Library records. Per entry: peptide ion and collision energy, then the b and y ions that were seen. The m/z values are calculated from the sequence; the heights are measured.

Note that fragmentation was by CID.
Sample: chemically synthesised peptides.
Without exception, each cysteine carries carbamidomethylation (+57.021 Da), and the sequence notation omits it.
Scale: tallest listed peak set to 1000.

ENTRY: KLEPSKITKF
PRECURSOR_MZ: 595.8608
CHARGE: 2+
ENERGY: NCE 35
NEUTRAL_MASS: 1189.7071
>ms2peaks
• 242.186|50 <b2>
• 294.181|60 <y2>
• 371.229|200 <b3>
• 395.229|80 <y3>
• 410.750|40 <y7²⁺>
• 449.274|40 <b8²⁺>
• 468.282|20 <b4>
• 475.271|10 <y8²⁺>
• 508.313|50 <y4>
• 513.321|1000 <b9²⁺>
• 531.813|140 <y9²⁺>
• 555.314|40 <b5>
• 636.408|10 <y5>
• 683.409|70 <b6>
• 723.440|20 <y6>
• 796.493|130 <b7>
• 820.493|590 <y7>
• 897.540|260 <b8>
• 949.535|240 <y8>
• 1062.619|220 <y9>

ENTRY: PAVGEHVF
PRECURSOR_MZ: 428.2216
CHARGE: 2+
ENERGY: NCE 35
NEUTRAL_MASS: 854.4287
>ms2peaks
• 166.086|90 <y1>
• 169.097|310 <b2>
• 265.155|150 <y2>
• 266.132|20 <y4²⁺>
• 268.166|100 <b3>
• 296.148|670 <b6²⁺>
• 325.187|20 <b4>
• 344.177|20 <y6²⁺>
• 345.682|1000 <b7²⁺>
• 402.214|50 <y3>
• 454.230|50 <b5>
• 531.256|20 <y4>
• 588.278|290 <y5>
• 591.289|650 <b6>
• 687.346|560 <y6>
• 690.357|90 <b7>
• 758.383|150 <y7>

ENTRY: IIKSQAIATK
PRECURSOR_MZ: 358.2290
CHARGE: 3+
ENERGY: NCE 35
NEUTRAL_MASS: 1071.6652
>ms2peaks
• 147.113|20 <y1>
• 216.644|30 <y4²⁺>
• 227.175|100 <b2>
• 248.160|20 <y2>
• 252.163|10 <y5²⁺>
• 285.684|30 <b5²⁺>
• 319.198|190 <y3>
• 321.203|50 <b6²⁺>
• 377.745|20 <b7²⁺>
• 413.263|10 <b8²⁺>
• 423.756|980 <y8²⁺>
• 432.282|100 <y4>
• 463.787|20 <b9²⁺>
• 480.298|1000 <y9²⁺>
• 503.319|50 <y5>
• 641.398|70 <b6>
• 718.409|60 <y7>